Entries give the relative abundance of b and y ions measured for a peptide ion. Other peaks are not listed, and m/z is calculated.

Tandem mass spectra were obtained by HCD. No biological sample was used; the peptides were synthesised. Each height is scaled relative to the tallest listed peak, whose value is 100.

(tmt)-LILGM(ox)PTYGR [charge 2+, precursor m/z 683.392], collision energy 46
(175.119 52) = y1 | (232.140 12) = y2 | (343.254 100) = b1 | (395.204 23) = y3 | (456.338 57) = b2 | (496.251 3) = y4 | (569.422 23) = b3 | (593.304 26) = y5 | (626.444 56) = b4 | (773.479 2) = b5

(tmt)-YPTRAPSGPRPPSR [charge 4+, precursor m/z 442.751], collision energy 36
(175.119 39) = y1 | (228.632 21) = y4^2 | (262.151 4) = y2 | (317.510 11) = y9^3 | (341.189 3) = y10^3 | (355.209 6) = y6^2 | (359.204 33) = y3 | (374.221 29) = b4^2 | (383.720 8) = y7^2 | (393.234 72) = b1
(409.740 12) = b5^2 | (426.906 2) = y12^3 | (427.236 24) = y8^2 | (456.257 100) = y4 | (458.266 5) = b6^2 | (459.257 23) = y13^3 | (470.600 10) = b11^3 | (475.762 72) = y9^2 | (490.286 3) = b2 | (501.782 15) = b7^2
(502.951 1) = b12^3 | (511.281 46) = y10^2 | (530.293 76) = b8^2 | (531.961 21) = b13^3 | (578.819 7) = b9^2 | (591.334 12) = b3 | (639.855 1) = y12^2 | (656.870 2) = b10^2 | (688.381 3) = y13^2 | (705.396 5) = b11^2

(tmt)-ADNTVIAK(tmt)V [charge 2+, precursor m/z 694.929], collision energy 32
(301.207 35) = b1 | (416.234 100) = b2 | (475.344 31) = y2 | (530.277 18) = b3 | (546.381 50) = y3 | (631.325 29) = b4 | (636.390 85) = b8^2 | (659.465 40) = y4 | (730.393 37) = b5 | (758.534 15) = y5
(843.477 24) = b6 | (859.581 8) = y6 | (914.514 13) = b7 | (973.624 23) = y7 | (1088.651 10) = y8

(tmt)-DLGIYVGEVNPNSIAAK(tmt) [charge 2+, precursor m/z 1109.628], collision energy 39
(345.197 76) = b1 | (376.276 44) = y1 | (447.313 37) = y2 | (458.281 29) = b2 | (515.303 100) = b3 | (518.350 44) = y3 | (628.387 74) = b4 | (631.434 9) = y4 | (718.466 10) = y5 | (791.450 48) = b5
(832.509 3) = y6 | (890.518 19) = b6 | (929.562 26) = y7 | (947.540 13) = b7 | (1043.605 6) = y8 | (1076.583 22) = b8 | (1142.673 3) = y9 | (1175.651 6) = b9 | (1271.716 2) = y10 | (1289.694 9) = b10
(1328.737 4) = y11 | (1427.806 1) = y12 | (1590.869 1) = y13

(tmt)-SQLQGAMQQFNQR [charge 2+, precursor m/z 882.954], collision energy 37
(175.119 88) = y1 | (303.178 13) = y2 | (317.202 73) = b1 | (445.261 100) = b2 | (558.345 46) = b3 | (564.289 19) = y4 | (686.403 52) = b4 | (692.347 10) = y5 | (743.425 48) = b5 | (814.462 73) = b6
(820.406 17) = y6 | (945.503 46) = b7 | (951.447 19) = y7 | (1022.484 15) = y8 | (1073.561 29) = b8 | (1079.505 48) = y9 | (1201.620 17) = b9 | (1207.564 44) = y10 | (1320.648 38) = y11 | (1448.706 23) = y12
(1590.790 21) = b12

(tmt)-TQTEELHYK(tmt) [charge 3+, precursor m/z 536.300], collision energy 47
(331.218 19) = b1 | (338.703 16) = y3^2 | (376.276 78) = y1 | (459.276 31) = b2 | (539.339 100) = y2 | (560.324 27) = b3 | (676.398 15) = y3 | (689.367 47) = b4 | (789.482 3) = y4 | (818.409 52) = b5
(931.493 7) = b6

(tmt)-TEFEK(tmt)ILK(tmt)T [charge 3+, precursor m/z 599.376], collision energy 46
(331.218 43) = b1 | (460.260 100) = b2 | (477.323 56) = y2 | (530.878 8) = y5^2 | (547.318 62) = b5^2 | (590.407 58) = y3 | (595.400 5) = y6^2 | (603.860 26) = b6^2 | (607.329 52) = b3 | (660.402 15) = b7^2
(668.934 14) = y7^2 | (703.492 35) = y4 | (733.455 8) = y8^2 | (736.371 97) = b4 | (1093.629 9) = b5 | (1319.797 5) = b7 | (1336.860 7) = y7

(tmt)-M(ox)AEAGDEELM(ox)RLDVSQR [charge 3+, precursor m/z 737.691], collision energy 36
(175.119 49) = y1 | (303.178 5) = y2 | (377.206 10) = b1 | (390.210 13) = y3 | (437.249 8) = y7^2 | (448.243 5) = b2 | (489.278 100) = y4 | (567.308 8) = y9^2 | (577.285 8) = b3 | (604.305 18) = y5
(631.830 5) = y10^2 | (648.322 8) = b4 | (696.351 41) = y11^2 | (705.344 3) = b5 | (817.894 5) = y14^2 | (820.371 21) = b6 | (861.897 10) = b13^2 | (882.415 5) = y15^2 | (917.934 13) = y16^2 | (949.413 10) = b7
(1078.456 13) = b8 | (1191.540 3) = b9

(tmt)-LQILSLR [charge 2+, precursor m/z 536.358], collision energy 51
(175.119 57) = y1 | (288.203 7) = y2 | (343.254 45) = b1 | (375.235 6) = y3 | (471.313 100) = b2 | (488.319 6) = y4 | (584.397 30) = b3 | (601.403 4) = y5 | (697.481 7) = b4 | (729.462 3) = y6
(784.513 1) = b5

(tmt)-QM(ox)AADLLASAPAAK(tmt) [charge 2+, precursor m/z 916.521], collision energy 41
(358.229 56) = b1 | (376.276 50) = y1 | (447.313 32) = y2 | (505.264 8) = b2 | (518.350 7) = y3 | (576.301 4) = b3 | (615.403 100) = y4 | (647.338 3) = b4 | (664.393 1) = y12^2 | (686.440 22) = y5
(762.365 19) = b5 | (773.472 18) = y6 | (844.509 15) = y7 | (875.449 9) = b6 | (957.593 6) = y8 | (988.534 4) = b7 | (1059.571 2) = b8 | (1070.677 5) = y9 | (1146.603 1) = b9 | (1185.704 1) = y10
(1256.741 1) = y11 | (1327.778 1) = y12